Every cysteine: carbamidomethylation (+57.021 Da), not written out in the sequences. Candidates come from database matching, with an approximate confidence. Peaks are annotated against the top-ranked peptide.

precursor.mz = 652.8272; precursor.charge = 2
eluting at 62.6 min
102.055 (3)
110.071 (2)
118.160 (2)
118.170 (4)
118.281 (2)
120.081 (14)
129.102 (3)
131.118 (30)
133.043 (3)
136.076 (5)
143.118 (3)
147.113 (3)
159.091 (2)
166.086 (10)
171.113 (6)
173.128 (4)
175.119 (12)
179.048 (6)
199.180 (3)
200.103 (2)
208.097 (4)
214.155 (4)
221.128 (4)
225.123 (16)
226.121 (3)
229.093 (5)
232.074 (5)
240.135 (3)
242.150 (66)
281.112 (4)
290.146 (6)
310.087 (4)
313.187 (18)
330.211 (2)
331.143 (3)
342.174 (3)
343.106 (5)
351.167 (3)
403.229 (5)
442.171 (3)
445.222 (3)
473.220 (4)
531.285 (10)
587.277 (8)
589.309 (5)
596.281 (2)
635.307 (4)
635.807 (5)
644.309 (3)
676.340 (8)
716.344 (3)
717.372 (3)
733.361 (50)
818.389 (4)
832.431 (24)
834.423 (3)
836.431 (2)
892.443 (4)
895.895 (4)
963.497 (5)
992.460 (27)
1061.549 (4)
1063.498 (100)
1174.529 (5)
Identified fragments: 175.119 -> y1 +R, 290.146 -> y2 +D, 403.229 -> y3 +L, 589.309 -> y4 +W, 676.340 -> y5 +S, 733.361 -> y6 +G, 832.431 -> y7 +V, 992.460 -> y8 +C, 1063.498 -> y9 +A, 596.281 -> y10^2 +Q, 242.150 -> b2 +LQ, 313.187 -> b3 +A, 473.220 -> b4 +C, 716.344 -> b7 +VGS, 1174.529 -> y10-17, 587.277 -> y10-18^2, 225.123 -> b2-17, 214.155 -> a2, 445.222 -> a4, 644.309 -> parent-17^2, 200.103 -> int. QA, 232.074 -> int. AC, 331.143 -> int. ACV, 133.043 -> immonium C(cam), 159.091 -> immonium W
Rank 1: LQACVGSWLDR (99%)
Modified residues: only the fixed ones
Elemental formula: C56H89N17O17S
Precursor error: +4.2 ppm
Share of listed intensity explained: 67%
Bond coverage: 10 of 10
Species: Homo sapiens
Termini: one end was not made by the enzyme

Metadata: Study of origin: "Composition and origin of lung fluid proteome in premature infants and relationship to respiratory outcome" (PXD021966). The sample was prepared from Homo sapiens. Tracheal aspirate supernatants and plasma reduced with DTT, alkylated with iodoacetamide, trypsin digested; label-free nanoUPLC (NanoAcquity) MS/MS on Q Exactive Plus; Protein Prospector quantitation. Experimental condition: material: tracheal aspirate; clinical group: intubated premature infant with lung injury. The proteins had been digested by trypsin. Precursor fragmentation: HCD.